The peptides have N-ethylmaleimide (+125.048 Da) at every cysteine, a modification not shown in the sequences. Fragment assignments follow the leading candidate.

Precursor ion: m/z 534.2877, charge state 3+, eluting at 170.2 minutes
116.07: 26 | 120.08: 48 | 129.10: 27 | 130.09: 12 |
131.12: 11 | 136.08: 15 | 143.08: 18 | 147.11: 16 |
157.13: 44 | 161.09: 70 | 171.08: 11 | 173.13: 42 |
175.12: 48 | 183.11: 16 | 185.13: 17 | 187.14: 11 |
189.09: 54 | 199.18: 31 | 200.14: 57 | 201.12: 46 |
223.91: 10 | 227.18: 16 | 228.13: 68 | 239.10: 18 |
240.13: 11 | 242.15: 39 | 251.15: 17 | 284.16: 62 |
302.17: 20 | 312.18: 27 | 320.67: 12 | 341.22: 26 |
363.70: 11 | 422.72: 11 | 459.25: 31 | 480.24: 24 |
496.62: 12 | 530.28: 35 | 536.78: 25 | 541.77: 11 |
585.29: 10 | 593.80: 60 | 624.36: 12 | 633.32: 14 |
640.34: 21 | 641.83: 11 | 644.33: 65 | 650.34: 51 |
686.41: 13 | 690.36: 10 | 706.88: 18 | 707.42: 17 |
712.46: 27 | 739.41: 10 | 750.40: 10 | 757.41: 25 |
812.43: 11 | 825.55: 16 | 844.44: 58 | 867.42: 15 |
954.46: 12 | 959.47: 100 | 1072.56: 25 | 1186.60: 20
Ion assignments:
| m/z | ion |
|---|---|
| 175.12 | y1+ +R |
| 312.18 | y2+ +H |
| 459.25 | y3+ +F |
| 530.28 | y4+ +A |
| 644.33 | y5+ +N |
| 422.72 | y7++ +SL |
| 959.47 | y8+ +D |
| 480.24 | y8++ |
| 1072.56 | y9+ +I |
| 536.78 | y9++ |
| 1186.60 | y10+ +N |
| 593.80 | y10++ |
| 650.34 | y11++ +L |
| 750.40 | y13++ +SL |
| 189.09 | b2+ +TS |
| 302.17 | b3+ +L |
| 757.41 | b7+ |
| 844.44 | b8+ +S |
| 585.29 | y10-NH3++ |
| 641.83 | y11-NH3++ |
| 171.08 | b2-H2O+ |
| 284.16 | b3-H2O+ |
| 161.09 | a2+ |
| 173.13 | internal SL-CO |
| 183.11 | internal SL-H2O |
| 199.18 | internal LL-CO |
| 200.14 | internal LN-CO |
| 201.12 | internal SL |
| 227.18 | internal LL |
| 228.13 | internal LN |
| 341.22 | internal LLN |
| 120.08 | F immonium |
Candidates, best first:
1) TSLLNIDSLNAFHR | almost certain
Formula: C70H113N21O22
Calculated mass: 1599.8369 Da
Intensity explained: 69%
Bonds covered: 13 of 13
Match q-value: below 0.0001
Protein match: Cell adhesion molecule Dscam1 (Dscam1, Q0E9H9)
Species: Drosophila melanogaster

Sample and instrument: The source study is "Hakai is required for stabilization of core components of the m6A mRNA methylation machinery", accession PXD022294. Organism: Drosophila melanogaster. Experimental condition: strain: S2R+; material: cells; genotype: control knockdown (lacZ dsRNA). The protease here was trypsin. The spectra come from Q Exactive Plus, and fragmentation was by HCD.